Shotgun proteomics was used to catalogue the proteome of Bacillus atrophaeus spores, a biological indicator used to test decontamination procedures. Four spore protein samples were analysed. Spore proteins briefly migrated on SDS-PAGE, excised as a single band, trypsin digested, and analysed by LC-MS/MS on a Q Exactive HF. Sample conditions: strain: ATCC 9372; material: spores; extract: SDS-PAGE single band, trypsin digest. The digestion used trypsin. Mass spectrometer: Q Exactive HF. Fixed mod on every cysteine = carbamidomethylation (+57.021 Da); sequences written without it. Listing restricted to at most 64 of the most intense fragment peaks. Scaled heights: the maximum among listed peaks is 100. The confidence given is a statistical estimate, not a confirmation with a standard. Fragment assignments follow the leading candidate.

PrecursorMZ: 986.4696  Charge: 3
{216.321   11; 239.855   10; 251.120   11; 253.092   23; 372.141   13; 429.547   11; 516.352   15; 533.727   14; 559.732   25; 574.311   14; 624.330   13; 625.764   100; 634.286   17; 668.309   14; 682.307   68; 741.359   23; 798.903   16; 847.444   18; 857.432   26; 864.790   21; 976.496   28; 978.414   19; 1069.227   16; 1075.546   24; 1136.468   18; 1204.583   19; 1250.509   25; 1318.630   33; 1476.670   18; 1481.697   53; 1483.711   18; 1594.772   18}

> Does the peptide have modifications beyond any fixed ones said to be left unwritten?
No.

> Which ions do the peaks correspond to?
m/z 516.352: y(4)
m/z 847.444: y(7)
m/z 976.496: y(8)
m/z 1075.546: y(9)
m/z 1204.583: y(10)
m/z 1318.630: y(11)
m/z 1481.697: y(12)
m/z 741.359: y(12)++
m/z 1594.772: y(13)
m/z 253.092: b(2)
m/z 634.286: b(5)
m/z 978.414: b(8)
m/z 1136.468: b(10)
m/z 1250.509: b(11)
m/z 625.764: b(11)++
m/z 682.307: b(12)++
m/z 1476.670: b(13)
m/z 372.141: b(3)-H2O
m/z 559.732: b(10)-H2O++

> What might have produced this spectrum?
HDHMINTESANIIYNEVETDDKQLK, 0.99

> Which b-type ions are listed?
b2, b5, b8, b10, b11, b12 and b13.

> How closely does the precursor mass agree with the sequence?
By calculation the m/z is 986.4697, which means an error of -0.1 ppm.

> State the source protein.
Carboxylesterase (BATR1942_14775, A0ABN3ZEH5), residues 191 to 215.